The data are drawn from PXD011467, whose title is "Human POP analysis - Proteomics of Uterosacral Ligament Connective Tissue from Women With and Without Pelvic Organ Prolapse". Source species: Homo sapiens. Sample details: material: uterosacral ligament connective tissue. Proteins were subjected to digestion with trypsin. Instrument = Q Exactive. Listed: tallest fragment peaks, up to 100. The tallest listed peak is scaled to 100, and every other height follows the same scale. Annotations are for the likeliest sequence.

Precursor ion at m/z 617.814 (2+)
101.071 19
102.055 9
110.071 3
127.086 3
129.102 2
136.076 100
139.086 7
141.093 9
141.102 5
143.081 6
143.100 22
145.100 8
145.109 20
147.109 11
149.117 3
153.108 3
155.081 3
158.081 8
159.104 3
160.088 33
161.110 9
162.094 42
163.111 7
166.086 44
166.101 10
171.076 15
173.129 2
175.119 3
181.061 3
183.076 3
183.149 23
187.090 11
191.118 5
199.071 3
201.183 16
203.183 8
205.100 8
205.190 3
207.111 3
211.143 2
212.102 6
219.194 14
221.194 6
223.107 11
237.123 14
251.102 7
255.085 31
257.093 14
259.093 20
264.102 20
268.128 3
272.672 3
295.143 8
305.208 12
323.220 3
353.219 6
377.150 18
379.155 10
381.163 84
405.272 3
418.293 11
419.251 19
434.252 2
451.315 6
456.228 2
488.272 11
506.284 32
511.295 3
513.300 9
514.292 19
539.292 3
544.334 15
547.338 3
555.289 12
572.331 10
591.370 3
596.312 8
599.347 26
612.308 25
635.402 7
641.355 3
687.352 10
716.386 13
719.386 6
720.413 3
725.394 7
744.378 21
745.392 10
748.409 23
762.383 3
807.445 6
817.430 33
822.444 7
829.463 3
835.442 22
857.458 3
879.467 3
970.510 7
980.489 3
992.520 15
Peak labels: y1 at 166.09 | y2 at 237.12 | b1 at 419.25 | b2 at 506.28 | b4 at 748.41 | b5 at 835.44 | b2-18 at 488.27 | b5-18 at 817.43 | b6-18 at 980.49 | a3 at 591.37 | a4 at 720.41 | a5 at 807.45 | Imm-E at 102.06 | Imm-Y at 136.08
Matches: {"(+304.21)-NSLESYAF": "99%"}
Formula: C49[13C]7H83N12[15N]O18 | Bonds covered: 6 of 7 | Organism: Homo sapiens | Cleavage: one end was not made by the enzyme